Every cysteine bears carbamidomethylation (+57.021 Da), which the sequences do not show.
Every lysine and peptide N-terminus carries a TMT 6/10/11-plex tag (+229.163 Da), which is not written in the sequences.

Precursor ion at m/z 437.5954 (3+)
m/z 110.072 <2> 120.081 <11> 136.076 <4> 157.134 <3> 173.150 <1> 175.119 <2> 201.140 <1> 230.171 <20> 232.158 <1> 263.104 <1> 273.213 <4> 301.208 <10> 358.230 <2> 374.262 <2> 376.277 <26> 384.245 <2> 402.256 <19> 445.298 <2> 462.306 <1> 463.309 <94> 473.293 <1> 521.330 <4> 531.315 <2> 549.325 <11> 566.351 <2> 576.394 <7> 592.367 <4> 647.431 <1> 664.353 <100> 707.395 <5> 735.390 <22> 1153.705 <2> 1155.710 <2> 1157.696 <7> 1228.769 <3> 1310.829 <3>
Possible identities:
* ATFDAISK (confidence 99%)
Modified residues: only the fixed ones
Chemical formula: C54[13C]8H101N11[15N]2O17
Mass error: -0.3 ppm
Bond coverage: 7 of 7
From protein: Small ribosomal subunit protein uS5 (RPS2, P15880)
Residues: 239-246
Species: Homo sapiens
Observed mass: 1309.764 Da
Residues whose order the peaks leave open: none
Marked peaks:
m/z 110.072 <2> [unassigned] 120.081 <11> [F immonium] 136.076 <4> [unassigned] 157.134 <3> [unassigned] 173.150 <1> [unassigned] 175.119 <2> [unassigned] 201.140 <1> [unassigned] 230.171 <20> [tag ion] 232.158 <1> [y2^2] 263.104 <1> [internal FD] 273.213 <4> [a1] 301.208 <10> [b1] 358.230 <2> [unassigned] 374.262 <2> [a2] 376.277 <26> [y1] 384.245 <2> [b2-18] 402.256 <19> [b2] 445.298 <2> [y2-18] 462.306 <1> [unassigned] 463.309 <94> [y2] 473.293 <1> [unassigned] 521.330 <4> [a3] 531.315 <2> [b3-18] 549.325 <11> [b3] 566.351 <2> [unassigned] 576.394 <7> [y3] 592.367 <4> [unassigned] 647.431 <1> [y4] 664.353 <100> [b4] 707.395 <5> [a5] 735.390 <22> [b5] 1153.705 <2> [unassigned] 1155.710 <2> [unassigned] 1157.696 <7> [unassigned] 1228.769 <3> [unassigned] 1310.829 <3> [unassigned]

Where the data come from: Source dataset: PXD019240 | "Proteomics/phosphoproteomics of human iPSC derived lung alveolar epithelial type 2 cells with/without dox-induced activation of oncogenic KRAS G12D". organism=Homo sapiens. Experimental condition: strain: iPSC line with NKX2-1 GFP and SFTPC tdTomato reporters; material: iPSC-derived alveolar epithelial type 2 cells; genotype: doxycycline-inducible KRAS G12D in AAVS1; extract: whole proteome; tmt mix: doxycycline vs vehicle. Digested with trypsin. The experiment used Q Exactive HF-X as its mass spectrometer. These are deconvoluted peaks, so an ion of higher charge, the precursor included, can appear at its 1+ m/z.